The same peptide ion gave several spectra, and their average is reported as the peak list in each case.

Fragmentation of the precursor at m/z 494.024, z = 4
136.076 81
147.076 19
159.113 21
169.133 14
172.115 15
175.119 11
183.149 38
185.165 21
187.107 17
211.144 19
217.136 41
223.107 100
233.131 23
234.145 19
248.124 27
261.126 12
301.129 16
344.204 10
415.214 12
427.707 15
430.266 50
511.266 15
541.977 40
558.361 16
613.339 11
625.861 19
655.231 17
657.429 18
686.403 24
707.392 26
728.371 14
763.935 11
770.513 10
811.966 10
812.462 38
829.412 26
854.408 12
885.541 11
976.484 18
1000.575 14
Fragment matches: 136.076 (Y immonium) | 430.266 (y4) | 541.977 (y14(3+)) | 812.462 (y14(2+)) | 183.149 (internal PI-CO) | 707.392 (y12(2+)) | 233.131 (internal YP-CO) | 159.113 (a2) | 211.144 (internal PI) | 625.861 (y11(2+)) | 234.145 (y2) | 657.429 (y6) | 187.107 (b2) | 558.361 (y5) | 301.129 (internal YH) | 511.266 (internal PIYH) | 1000.575 (y9) | 261.126 (internal YP) | 885.541 (y8) | 763.935 (y13(2+)) | 770.513 (y7)
Assignment: VSYPIYHIDN(+0.98)IVKPVSK
Conf.: 0.99
Next best: none in contention
PTMs: deamidation on N10; Formula: C93H145N21O26; Calculated mass: 1972.0670 Da; Matched intensity: 55%; Species: Escherichia coli; Order taken from the database: V1-S2, H7-I8, P14-V15, S16-K17

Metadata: The sample was prepared from Escherichia coli. Dissociation method: HCD.